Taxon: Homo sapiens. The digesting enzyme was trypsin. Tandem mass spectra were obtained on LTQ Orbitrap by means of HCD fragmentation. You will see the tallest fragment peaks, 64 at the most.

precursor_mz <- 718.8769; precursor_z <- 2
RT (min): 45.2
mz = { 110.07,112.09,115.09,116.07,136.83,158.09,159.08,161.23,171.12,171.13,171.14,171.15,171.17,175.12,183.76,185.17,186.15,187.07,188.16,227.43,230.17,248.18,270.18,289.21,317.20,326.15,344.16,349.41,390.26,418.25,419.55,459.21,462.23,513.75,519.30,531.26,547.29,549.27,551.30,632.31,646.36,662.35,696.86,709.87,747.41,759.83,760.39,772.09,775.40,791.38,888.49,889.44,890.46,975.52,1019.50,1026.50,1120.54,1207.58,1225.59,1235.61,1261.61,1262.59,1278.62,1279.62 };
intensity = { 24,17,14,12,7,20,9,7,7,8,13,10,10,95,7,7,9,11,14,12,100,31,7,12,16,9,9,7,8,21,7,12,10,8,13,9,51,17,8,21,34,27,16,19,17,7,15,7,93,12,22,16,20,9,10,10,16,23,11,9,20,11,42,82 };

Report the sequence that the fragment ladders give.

The neutral mass calculated from the precursor m/z 718.8769 and charge 2+ is 1435.739 Da.

Reading the y ions from the C-terminus, with water plus a proton (19.018) as the start:
y1 175.12: +156.10 = R
y 462.23: +287.11 = a gap consistent with T + W
y 549.27: +87.04 = S
y 662.35: +113.08 = L/I
y 791.38: +129.03 = E
y 890.46: +99.08 = V
y 1019.50: +129.04 = E
y 1120.54: +101.04 = T
Last y ion to whole peptide (MH+): 316.21 = S with the terminal +229.16

The b ions, taken from the N-terminus, build up from a proton (1.007):
b1 317.20: +316.19 = S with the terminal +229.16
b2 418.25: +101.05 = T
b3 547.29: +129.04 = E
b4 646.36: +99.07 = V
b5 775.40: +129.04 = E
b6 888.49: +113.09 = L/I
b7 975.52: +87.03 = S

Putting the steps together: (+229.16)-STEVELS[287.11]R. This is not a full sequence. Read L as L or I.

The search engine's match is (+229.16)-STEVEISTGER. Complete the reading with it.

The gap of 287.11 is TGE, calculated 287.112.
Total: 1435.736 Da calculated, 1435.739 Da from the precursor.

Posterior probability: 99%
Peak annotations: y1 175.12; y4 462.23; y5 549.27; y6 662.35; y7 791.38; y8 890.46; y9 1019.50; y10 1120.54; b1 317.20; b2 418.25; b3 547.29; b4 646.36; b5 775.40; b6 888.49; b7 975.52; y1-NH3 158.09; y3-NH3 344.16; a1 289.21; a2 390.26; a3 519.30; a5 747.41; prec-H2O++ 709.87; internal TG 159.08; internal GE 187.07; internal TEVE 459.21; immonium R-NH3 112.09; cleaved tag 230.17